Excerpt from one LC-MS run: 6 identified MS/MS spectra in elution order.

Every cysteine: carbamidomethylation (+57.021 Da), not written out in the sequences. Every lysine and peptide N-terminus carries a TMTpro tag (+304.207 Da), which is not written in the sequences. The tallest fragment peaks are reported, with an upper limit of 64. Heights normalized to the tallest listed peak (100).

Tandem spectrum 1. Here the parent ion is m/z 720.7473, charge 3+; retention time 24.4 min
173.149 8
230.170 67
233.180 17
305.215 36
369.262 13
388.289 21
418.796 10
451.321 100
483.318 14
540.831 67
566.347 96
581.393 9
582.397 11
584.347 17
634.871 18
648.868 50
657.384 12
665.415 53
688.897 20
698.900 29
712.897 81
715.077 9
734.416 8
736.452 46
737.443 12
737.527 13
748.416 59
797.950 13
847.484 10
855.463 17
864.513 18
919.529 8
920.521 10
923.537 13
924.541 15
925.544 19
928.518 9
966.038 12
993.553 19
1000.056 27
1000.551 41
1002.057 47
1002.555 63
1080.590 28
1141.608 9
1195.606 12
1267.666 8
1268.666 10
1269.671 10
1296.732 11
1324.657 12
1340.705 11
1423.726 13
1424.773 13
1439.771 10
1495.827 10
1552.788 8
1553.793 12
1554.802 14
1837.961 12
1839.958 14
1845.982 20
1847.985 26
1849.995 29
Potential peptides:
- KVEDSEQAVDK - 0.99
Annotation:
y1	451.32
y2	566.35
b7++	712.90
b4++	540.83
b8++	748.42
y3	665.42
b6++	648.87
y4	736.45
whole tag	305.22
y7	1080.59
y6	993.55
y5	864.51
b5++	584.35
b10++	855.46
b3++	483.32
b1++	369.26
y10	1423.73
b9++	797.95
y8	1195.61
y9	1324.66
b6	1296.73
b2++	418.80
y5-NH3	847.48
b8	1495.83
precursor-NH3+++	715.08

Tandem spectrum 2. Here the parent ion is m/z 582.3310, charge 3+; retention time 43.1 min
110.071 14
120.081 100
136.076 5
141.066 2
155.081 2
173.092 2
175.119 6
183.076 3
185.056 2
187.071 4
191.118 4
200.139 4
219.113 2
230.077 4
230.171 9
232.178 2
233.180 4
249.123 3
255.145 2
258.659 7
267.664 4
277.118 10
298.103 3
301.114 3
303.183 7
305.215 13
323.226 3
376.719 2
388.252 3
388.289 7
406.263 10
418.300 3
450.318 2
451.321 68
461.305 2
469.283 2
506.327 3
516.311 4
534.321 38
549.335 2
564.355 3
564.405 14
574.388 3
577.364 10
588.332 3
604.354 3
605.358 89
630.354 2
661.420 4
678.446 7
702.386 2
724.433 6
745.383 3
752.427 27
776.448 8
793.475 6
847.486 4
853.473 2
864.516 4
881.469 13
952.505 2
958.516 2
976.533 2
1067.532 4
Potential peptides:
- TQAFEADNLK - 0.99
Annotation:
imm. F	120.08
b3	605.36
y1	451.32
b2	534.32
b4	752.43
y2	564.41
b5	881.47
whole tag	305.22
b1	406.26
internal FE	277.12
a3	577.36
y4-NH3	776.45
y3	678.45
y4	793.48
a4	724.43
internal DN	230.08
y3-NH3	661.42
b7	1067.53
b2-H2O	516.31
internal AF-CO	191.12
y5-NH3	847.49
y5	864.52
internal AD	187.07
a2	506.33
b3-NH3	588.33
internal ADN	301.11
internal FE-CO	249.12
b6	952.51
internal AF	219.11
a5	853.47
y6-NH3	976.53

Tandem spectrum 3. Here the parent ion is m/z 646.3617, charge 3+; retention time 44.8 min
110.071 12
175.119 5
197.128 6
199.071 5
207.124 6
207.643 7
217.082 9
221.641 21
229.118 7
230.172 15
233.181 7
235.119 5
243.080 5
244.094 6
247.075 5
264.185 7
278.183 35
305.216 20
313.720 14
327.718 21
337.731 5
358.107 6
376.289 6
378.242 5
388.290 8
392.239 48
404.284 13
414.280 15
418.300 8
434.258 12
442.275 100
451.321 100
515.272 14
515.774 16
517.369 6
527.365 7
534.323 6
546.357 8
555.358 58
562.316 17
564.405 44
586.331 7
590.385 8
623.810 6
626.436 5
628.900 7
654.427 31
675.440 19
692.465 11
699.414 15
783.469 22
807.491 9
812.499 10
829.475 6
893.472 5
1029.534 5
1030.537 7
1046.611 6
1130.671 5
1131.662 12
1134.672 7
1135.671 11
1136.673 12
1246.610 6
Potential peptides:
- HLVEMDTDQLK - 0.99
Annotation:
y1	451.32
b1	442.28
b2	555.36
b4++	392.24
y2	564.41
b2++	278.18
b3	654.43
b4	783.47
b1++	221.64
b3++	327.72
whole tag	305.22
y3-NH3	675.44
b6++ isotope	515.77
a1	414.28
b6++	515.27
imm. H	110.07
y3	692.47
internal DT	217.08
y4	807.49
internal VE	229.12
a2	527.37
internal DQ	244.09
b6	1029.53
internal DT-H2O	199.07
internal MD	247.08
a3	626.44

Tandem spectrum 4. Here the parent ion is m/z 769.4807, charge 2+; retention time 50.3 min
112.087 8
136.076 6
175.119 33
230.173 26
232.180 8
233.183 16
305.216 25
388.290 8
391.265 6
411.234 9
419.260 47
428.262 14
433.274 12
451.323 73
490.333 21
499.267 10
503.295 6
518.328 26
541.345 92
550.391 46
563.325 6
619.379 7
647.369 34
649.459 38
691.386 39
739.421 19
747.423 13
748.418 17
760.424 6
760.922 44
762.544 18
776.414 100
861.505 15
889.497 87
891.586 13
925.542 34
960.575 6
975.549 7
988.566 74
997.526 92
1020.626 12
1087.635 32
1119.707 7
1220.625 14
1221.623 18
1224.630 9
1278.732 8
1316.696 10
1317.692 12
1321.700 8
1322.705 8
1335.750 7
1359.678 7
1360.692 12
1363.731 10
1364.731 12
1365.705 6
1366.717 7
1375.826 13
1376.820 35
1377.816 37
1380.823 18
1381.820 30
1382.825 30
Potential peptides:
- NVEEIVVK - 0.99
Annotation:
b4	776.41
b5	889.50
b6	988.57
y1	451.32
b1	419.26
y2	550.39
y3	649.46
b3	647.37
b7	1087.64
b2	518.33
whole tag	305.22
a2	490.33
y4	762.54
a4	748.42
a5	861.51
y5	891.59
y6	1020.63
a3	619.38
y7	1119.71
a1	391.27
a6	960.58

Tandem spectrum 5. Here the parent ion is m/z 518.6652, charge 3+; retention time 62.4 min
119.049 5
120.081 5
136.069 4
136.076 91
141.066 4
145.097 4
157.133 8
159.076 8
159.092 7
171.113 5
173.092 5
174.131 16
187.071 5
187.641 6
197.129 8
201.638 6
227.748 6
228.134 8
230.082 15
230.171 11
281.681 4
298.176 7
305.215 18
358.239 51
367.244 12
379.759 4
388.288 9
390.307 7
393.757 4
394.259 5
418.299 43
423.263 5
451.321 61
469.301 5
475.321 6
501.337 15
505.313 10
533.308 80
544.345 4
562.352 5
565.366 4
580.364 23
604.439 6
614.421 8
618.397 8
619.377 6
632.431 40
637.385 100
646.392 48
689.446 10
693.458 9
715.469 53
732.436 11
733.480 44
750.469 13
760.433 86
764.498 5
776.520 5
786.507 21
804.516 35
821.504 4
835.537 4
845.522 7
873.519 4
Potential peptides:
- LTITALGEK - 0.99
Annotation:
y3	637.39
y1	451.32
b4-H2O	715.47
b4	733.48
b1	418.30
b3	632.43
b5	804.52
y2	580.36
b5-H2O	786.51
whole tag	305.22
b2-H2O	501.34
y4	750.47
b3-H2O	614.42
internal GE-CO	159.08
a1	390.31
a3	604.44
y3-H2O	619.38
internal TA	173.09
internal LG	171.11
a5	776.52
internal GE	187.07
y2-H2O	562.35
y5	821.50
internal TA-CO	145.10
y2-H2O++	281.68

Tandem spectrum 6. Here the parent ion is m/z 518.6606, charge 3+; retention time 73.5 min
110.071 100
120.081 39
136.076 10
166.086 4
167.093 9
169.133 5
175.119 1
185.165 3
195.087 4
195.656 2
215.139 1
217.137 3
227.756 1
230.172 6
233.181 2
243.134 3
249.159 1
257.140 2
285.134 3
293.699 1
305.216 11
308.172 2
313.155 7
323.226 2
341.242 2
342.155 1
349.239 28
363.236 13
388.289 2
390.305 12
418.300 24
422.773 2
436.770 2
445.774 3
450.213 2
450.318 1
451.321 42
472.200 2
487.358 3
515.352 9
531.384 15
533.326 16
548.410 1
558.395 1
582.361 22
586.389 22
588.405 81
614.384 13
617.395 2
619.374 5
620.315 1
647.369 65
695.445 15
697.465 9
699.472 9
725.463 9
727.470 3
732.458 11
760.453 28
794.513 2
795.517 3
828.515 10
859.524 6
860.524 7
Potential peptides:
- IDNIVLMK - 0.99
Annotation:
b3	647.37
y1	451.32
b4	760.45
b1	418.30
y2	582.36
b2	533.33
y3	695.45
a1	390.31
whole tag	305.22
a4	732.46
b5	859.52
a3	619.37
y4	794.51

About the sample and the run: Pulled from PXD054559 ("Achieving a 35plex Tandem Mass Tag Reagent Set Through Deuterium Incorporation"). Sample organism: Homo sapiens. Experimental condition: material: cells. Digestion protease: trypsin. Fragmented using HCD.